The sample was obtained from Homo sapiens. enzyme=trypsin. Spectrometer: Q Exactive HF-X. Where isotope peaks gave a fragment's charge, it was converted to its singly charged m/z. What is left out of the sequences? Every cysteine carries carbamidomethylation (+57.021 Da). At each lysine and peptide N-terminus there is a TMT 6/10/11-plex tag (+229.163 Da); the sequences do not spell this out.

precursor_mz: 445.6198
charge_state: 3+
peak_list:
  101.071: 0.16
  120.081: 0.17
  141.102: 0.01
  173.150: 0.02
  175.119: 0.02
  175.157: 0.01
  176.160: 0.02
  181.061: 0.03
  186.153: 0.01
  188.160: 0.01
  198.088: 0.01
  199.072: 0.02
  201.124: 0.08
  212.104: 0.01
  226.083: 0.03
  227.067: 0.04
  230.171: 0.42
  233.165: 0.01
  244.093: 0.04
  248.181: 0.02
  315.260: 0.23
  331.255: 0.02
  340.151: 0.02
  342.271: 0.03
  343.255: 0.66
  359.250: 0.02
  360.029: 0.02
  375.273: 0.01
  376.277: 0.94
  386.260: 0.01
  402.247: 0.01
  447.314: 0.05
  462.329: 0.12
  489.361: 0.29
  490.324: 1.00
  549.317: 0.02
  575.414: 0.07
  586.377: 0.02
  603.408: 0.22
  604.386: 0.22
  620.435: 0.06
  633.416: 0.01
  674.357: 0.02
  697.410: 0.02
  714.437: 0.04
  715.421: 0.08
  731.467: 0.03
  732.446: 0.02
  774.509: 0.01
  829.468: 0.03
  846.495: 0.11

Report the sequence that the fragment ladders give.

With m/z 445.6198 and charge 3+, the precursor has a neutral mass of 1333.838 Da.

y-ion series, C-terminus onward, starting at 19.018 (water plus a proton):
y1 376.277: +357.259 = K(+229.16)
y2 489.361: +113.084 = L/I
y3 604.386: +115.025 = D
y4 732.446: +128.060 = Q
Interval from the last y ion to the full peptide (MH+): 602.40 = a gap that this step does not resolve

b ions read from the N-terminal end; the starting point is a proton (1.007):
b1 343.255: +342.248 = L/I with the terminal +229.16
b2 490.324: +147.069 = F
b3 603.408: +113.084 = L/I
b4 731.467: +128.059 = Q
b5 846.495: +115.028 = D
Difference between MH+ less water and the last b ion: 470.34 = possibly K(+229.16) + L/I (order not shown)

Peptide matched to the spectrum: IFLQDIK, computed mass 1333.838 Da. The mass differences alone cannot distinguish L from I.

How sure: confident
Marked peaks:
ion	m/z
immonium Q	101.071
immonium F	120.081
cleaved tag	230.171
int QD	244.093
a1	315.260
b1	343.255
y1-NH3	359.250
y1	376.277
a2	462.329
y2	489.361
b2	490.324
a3	575.414
y3-H2O	586.377
b3	603.408
y3	604.386
b4-NH3	714.437
y4-NH3	715.421
b4	731.467
y4	732.446
b5-NH3	829.468
b5	846.495